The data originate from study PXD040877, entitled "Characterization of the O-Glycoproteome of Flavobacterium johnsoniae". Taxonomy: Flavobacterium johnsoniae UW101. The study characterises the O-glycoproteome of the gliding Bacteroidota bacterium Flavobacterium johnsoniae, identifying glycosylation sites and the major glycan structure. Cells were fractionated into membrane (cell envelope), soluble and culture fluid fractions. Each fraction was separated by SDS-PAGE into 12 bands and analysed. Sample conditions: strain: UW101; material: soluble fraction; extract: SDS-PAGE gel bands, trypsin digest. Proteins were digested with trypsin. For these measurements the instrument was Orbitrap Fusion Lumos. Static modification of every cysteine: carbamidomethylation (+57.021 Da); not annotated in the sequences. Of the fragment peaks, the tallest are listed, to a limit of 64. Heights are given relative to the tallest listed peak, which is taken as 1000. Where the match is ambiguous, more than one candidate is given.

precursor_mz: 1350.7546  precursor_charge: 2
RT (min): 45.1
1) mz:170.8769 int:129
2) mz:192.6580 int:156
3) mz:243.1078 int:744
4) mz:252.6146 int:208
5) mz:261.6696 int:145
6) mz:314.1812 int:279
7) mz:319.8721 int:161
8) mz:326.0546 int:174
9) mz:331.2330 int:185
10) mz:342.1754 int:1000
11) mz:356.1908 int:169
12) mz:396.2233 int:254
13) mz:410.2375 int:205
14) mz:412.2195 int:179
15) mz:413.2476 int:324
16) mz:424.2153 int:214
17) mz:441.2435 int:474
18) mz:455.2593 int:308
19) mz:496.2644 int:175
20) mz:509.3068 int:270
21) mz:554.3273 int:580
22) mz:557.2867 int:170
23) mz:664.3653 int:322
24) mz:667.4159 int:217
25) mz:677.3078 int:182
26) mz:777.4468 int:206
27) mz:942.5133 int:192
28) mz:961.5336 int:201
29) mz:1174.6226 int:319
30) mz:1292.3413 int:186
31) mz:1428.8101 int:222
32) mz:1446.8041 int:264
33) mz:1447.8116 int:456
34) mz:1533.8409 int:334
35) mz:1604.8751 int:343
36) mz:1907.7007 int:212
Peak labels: 331.2330 [y3] | 664.3653 [y6] | 777.4468 [y7] | 1446.8041 [y13] | 1533.8409 [y14] | 1604.8751 [y15] | 243.1078 [b3] | 342.1754 [b4] | 441.2435 [b5] | 554.3273 [b6] | 667.4159 [b7] | 1428.8101 [y13-H2O] | 424.2153 [b5-NH3] | 314.1812 [a4] | 413.2476 [a5] | 557.2867 [internal PTTEK] | 1447.8116 [y13 isotope]
Proposed peptide: GGQVVLLTNTLASPTTEKLIGEFIAK 0.90
Modifications: none | Explained intensity: 62% | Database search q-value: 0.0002 | Species: Flavobacterium johnsoniae | Neutral mass: 2699.495 Da | Order not shown by the fragments: G1-Q3, T8-L11, P14-L19, G21-F23, I24-K26